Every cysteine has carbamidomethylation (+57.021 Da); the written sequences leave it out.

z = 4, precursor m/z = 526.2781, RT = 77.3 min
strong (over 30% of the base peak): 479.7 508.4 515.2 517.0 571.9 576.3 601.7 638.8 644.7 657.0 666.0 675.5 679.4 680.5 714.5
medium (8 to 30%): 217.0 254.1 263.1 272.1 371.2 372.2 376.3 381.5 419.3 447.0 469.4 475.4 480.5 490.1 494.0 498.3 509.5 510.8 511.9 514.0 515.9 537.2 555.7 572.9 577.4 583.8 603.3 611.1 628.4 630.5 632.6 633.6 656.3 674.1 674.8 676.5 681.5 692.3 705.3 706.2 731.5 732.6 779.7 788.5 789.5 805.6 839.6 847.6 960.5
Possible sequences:
1) GIEPNK(+8.01)AEIIAFNGNFHGR(+10.01): almost certain
Modified residues: a heavy SILAC label on K6 and a heavy SILAC label on R19; Elemental formula: C81[13C]12H142N22[15N]6O27; Theoretical neutral mass: 2101.0824 Da; Precursor error: +0.4 ppm; Share of listed intensity explained: 33%; From protein: Ornithine aminotransferase 2 (rocD2, P60297); Position in protein: 126-144; Protein's organism: Staphylococcus aureus; Stretches of unproven order: G1-I2, P4-E8, F12-R19
Marked peaks: y8 2+ = 479.7 | y9 2+ +A = 515.2 | y10 2+ +I = 571.9 | y11 2+ +I = 628.4 | y16 3+ = 601.7 | y17 3+ +E = 644.7 | b8 = 847.6 | b9 +I = 960.5 | b10 2+ +I = 537.2 | y4-H2O = 508.4 | y6-H2O = 679.4 | a3 = 272.1 | y4-H2O M+1 = 509.5

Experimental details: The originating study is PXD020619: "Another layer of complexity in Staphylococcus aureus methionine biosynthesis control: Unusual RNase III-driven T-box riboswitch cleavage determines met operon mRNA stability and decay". The sample is from Staphylococcus aureus subsp. aureus str. Newman. Digestion was done with trypsin. These are CID spectra. Expect fragment mass errors of up to 0.5 m/z.